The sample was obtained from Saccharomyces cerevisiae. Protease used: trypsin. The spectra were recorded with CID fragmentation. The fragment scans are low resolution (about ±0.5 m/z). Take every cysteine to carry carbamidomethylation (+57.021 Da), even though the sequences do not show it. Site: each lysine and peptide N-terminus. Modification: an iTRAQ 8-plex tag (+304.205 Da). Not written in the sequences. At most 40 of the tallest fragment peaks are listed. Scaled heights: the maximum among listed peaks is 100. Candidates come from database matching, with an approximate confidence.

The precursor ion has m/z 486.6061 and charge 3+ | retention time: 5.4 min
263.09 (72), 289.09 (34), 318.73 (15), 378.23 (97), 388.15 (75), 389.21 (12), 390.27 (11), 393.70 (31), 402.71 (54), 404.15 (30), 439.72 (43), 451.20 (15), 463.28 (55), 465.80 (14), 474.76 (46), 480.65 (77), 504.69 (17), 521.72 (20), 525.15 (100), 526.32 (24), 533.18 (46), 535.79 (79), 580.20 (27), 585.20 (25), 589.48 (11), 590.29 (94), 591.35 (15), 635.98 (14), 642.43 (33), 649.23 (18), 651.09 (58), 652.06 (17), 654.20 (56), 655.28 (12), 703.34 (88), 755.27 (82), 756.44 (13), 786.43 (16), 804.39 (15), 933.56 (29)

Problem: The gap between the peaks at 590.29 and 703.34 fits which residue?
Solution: The difference is 113.05, which corresponds to leucine or isoleucine (L/I), residue mass 113.08.

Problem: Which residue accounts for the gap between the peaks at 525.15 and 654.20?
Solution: The interval measures 129.05 and matches glutamate (E), residue mass 129.04.

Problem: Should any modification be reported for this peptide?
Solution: Negative.

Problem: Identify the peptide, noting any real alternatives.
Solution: VEGITEHVNR (confident)

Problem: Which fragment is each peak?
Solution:
- y4(2+), 263.09
- y2, 289.09
- y5-H2O(2+), 318.73
- y6(2+), 378.23
- y3, 388.15
- y3+i, 389.21
- b5-H2O(2+), 393.70
- b5(2+), 402.71
- b1, 404.15
- y8(2+), 463.28
- p-H2O(3+), 480.65
- y4, 525.15
- y4+i, 526.32
- b2, 533.18
- b7(2+), 535.79
- b8(2+), 585.20
- b3, 590.29
- b3+i, 591.35
- b9(2+), 642.43
- y5, 654.20
- y5+i, 655.28
- b4, 703.34
- y6, 755.27
- y6+i, 756.44
- b5, 804.39
- b6, 933.56

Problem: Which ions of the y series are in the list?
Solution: y2, y3, y4, y5, y6 and y8.

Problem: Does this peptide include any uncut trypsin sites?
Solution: Zero.

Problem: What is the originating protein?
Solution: Pyridoxamine 5'-phosphate oxidase (PDX3, P38075), residues 121 to 130.

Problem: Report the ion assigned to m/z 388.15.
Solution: mz=388.15; ion=y3; description=the last 3 residues (VNR), charge 1+